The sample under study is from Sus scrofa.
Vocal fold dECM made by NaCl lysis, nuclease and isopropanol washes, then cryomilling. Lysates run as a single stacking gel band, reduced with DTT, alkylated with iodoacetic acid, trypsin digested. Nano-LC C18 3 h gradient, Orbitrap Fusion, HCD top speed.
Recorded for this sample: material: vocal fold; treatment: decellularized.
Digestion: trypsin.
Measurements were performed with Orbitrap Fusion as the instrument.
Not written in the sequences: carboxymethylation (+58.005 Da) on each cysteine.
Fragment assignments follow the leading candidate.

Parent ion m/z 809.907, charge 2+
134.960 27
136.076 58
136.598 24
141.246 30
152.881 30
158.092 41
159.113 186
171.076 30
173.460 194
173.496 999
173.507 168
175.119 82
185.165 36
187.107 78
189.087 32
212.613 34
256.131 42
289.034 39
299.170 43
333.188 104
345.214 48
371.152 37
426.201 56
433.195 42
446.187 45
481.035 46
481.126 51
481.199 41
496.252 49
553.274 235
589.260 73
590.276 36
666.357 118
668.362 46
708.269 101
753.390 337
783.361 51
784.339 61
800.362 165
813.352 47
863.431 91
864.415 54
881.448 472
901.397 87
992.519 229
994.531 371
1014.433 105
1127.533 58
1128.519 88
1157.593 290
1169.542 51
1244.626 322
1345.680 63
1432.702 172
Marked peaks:
175.119,y1
333.188,y3
496.252,y4
553.274,y5
666.357,y6
753.390,y7
881.448,y8
994.531,y9
1157.593,y10
1244.626,y11
1345.680,y12
1432.702,y13
187.107,b2
158.092,y1-NH3
863.431,y8-H2O
864.415,y8-NH3
256.131,b3-H2O
159.113,a2
171.076,int(ST-H2O)
189.087,int(ST)
136.076,immonium Y
Assignment: SVSTSYLQSLGYSAR
Assignment confidence: 0.99
Modified residues: none | Theoretical neutral mass: 1617.7999 Da | Bond coverage: 12 of 14 | Termini: one end was not made by the enzyme